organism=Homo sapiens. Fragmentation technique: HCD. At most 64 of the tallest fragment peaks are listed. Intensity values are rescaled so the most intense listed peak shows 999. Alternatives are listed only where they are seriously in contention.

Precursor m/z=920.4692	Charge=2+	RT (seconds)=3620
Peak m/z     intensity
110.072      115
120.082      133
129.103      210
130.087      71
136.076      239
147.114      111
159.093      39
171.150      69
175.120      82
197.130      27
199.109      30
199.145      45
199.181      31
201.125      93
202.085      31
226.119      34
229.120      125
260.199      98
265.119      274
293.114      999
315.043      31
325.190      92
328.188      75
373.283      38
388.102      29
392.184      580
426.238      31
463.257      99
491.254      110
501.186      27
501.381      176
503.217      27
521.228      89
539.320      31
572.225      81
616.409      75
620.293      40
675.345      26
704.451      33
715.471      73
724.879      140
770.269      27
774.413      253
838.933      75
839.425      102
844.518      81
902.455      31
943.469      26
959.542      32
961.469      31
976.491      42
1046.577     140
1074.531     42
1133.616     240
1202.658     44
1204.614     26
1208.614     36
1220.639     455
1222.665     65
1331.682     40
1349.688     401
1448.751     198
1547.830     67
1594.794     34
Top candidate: YEVVESSSDEVDKLLK
Assignment confidence: confident
Could also be: none close
Mods: none | Calculated monoisotopic mass: 1838.9149 Da | Error: +4.8 ppm | Explained intensity: 79% | Bond coverage: 15 of 15 | From protein: Pleckstrin homology domain-containing family G member 5 (PLEKHG5, O94827) | Location: 548-563 | Organism: Homo sapiens | Order taken from the database: none
Fragment assignments: {"147.114": "y1", "260.199": "y2", "373.283": "y3", "501.381": "y4", "616.409": "y5", "715.471": "y6", "844.518": "y7", "959.542": "y8", "1046.577": "y9", "1133.616": "y10", "1220.639": "y11", "1349.688": "y12", "675.345": "y12++", "1448.751": "y13", "724.879": "y13++", "1547.830": "y14", "774.413": "y14++", "838.933": "y15++", "293.114": "b2", "392.184": "b3", "491.254": "b4", "620.293": "b5", "129.103": "y1-H2O", "130.087": "y1-NH3", "1331.682": "y12-H2O", "265.119": "a2", "463.257": "a4", "171.150": "int(VV-CO)", "199.145": "int(VV)", "201.125": "int(EV-CO)", "229.120": "int(EV)", "328.188": "int(EVV)", "136.076": "imm. Y"}